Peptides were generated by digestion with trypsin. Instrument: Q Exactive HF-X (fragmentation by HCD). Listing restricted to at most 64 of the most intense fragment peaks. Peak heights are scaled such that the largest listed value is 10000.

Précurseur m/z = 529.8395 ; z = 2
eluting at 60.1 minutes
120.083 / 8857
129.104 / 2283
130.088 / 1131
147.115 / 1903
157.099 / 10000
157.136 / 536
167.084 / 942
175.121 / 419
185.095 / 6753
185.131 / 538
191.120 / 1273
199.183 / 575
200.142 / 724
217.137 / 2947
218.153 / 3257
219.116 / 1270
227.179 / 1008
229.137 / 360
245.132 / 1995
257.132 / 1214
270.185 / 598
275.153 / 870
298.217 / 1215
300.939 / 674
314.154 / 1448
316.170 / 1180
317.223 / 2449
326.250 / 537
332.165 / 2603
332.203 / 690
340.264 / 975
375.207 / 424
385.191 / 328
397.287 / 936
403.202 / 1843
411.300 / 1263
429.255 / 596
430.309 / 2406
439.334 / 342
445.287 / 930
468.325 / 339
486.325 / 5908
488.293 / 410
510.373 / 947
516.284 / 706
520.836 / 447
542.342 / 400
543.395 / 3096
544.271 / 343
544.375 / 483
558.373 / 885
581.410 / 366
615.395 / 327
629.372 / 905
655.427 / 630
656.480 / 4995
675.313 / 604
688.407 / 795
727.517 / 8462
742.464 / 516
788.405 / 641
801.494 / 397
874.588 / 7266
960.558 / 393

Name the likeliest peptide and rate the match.
SPFALLLVAK
ID confidence: 99%

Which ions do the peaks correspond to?
y1 = 147.115 | y2 = 218.153 | y3 = 317.223 | y4 = 430.309 | y5 = 543.395 | y6 = 656.480 | y7 = 727.517 | y8 = 874.588 | y9^2 = 486.325 | b2 = 185.095 | b3 = 332.165 | b4 = 403.202 | b5 = 516.284 | b6 = 629.372 | b7 = 742.464 | y1-H2O = 129.104 | y1-NH3 = 130.088 | y2-H2O = 200.142 | b2-H2O = 167.084 | b3-H2O = 314.154 | b4-H2O = 385.191 | a2 = 157.099 | a4 = 375.207 | a5 = 488.293 | prec-H2O^2 = 520.836 | internal-AL-CO = 157.136 | internal-AL = 185.131 | internal-FA-CO = 191.120 | internal-LL-CO = 199.183 | internal-PF-CO = 217.137 | internal-FA = 219.116 | internal-LL = 227.179 | internal-PF = 245.132 | internal-ALL = 298.217 | internal-PFA = 316.170 | internal-LLV = 326.250 | internal-FAL = 332.203 | internal-LLL = 340.264 | internal-LLVA = 397.287 | internal-ALLL = 411.300 | internal-PFAL = 429.255 | internal-LLLV = 439.334 | internal-FALL = 445.287 | internal-PFALL = 542.342 | internal-PFALLL = 655.427 | F immonium = 120.083

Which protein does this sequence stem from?
YueI family protein (MX635_06285, A0AAW8R983, Carnobacterium divergens), residues 102 to 111; number of other genes with the same peptide: 1.

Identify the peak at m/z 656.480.
Peak at m/z 656.480, assigned y6: the last 6 residues (LLLVAK), charge 1+.

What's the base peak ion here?
The peak at m/z 157.099 is assigned to a2, which represents the first 2 residues (SP), charge 1+, minus CO.